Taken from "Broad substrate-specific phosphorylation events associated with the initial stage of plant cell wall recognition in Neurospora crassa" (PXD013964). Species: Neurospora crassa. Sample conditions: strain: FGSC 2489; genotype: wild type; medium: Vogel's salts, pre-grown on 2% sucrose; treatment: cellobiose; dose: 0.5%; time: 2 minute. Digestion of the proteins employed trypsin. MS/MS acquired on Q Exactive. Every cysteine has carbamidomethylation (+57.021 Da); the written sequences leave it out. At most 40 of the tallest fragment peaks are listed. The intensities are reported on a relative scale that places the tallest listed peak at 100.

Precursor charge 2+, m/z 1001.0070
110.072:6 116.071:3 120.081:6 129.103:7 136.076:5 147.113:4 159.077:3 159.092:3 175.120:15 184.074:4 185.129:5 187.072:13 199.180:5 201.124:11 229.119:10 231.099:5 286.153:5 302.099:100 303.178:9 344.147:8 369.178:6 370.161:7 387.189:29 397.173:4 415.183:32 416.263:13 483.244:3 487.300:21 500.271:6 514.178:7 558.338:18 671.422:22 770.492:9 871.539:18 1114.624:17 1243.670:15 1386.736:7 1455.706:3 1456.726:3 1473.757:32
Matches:
1. ADDLISE[+14.0157]ENETVLAALQR [high, 90%]
Monoisotopic mass: 2000.0062 Da | Error: -3.4 ppm | Share of listed intensity explained: 85% | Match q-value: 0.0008 | Protein's organism: Neurospora crassa | Observed mass: 1999.999 Da | Order taken from the database: A1-D2, N9-E10
What each peak is: 175.120 -> y1 | 303.178 -> y2 | 416.263 -> y3 | 487.300 -> y4 | 558.338 -> y5 | 671.422 -> y6 | 770.492 -> y7 | 871.539 -> y8 | 1114.624 -> y10 | 1243.670 -> y11 | 1386.736 -> y12 | 1473.757 -> y13 | 187.072 -> b2 | 302.099 -> b3 | 415.183 -> b4 | 286.153 -> y2-NH3 | 1456.726 -> y13-NH3 | 397.173 -> b4-H2O | 159.077 -> a2 | 387.189 -> a4 | 185.129 -> LA internal | 201.124 -> IS internal | 229.119 -> DL internal | 231.099 -> SE[+14.0157] internal | 344.147 -> DDL internal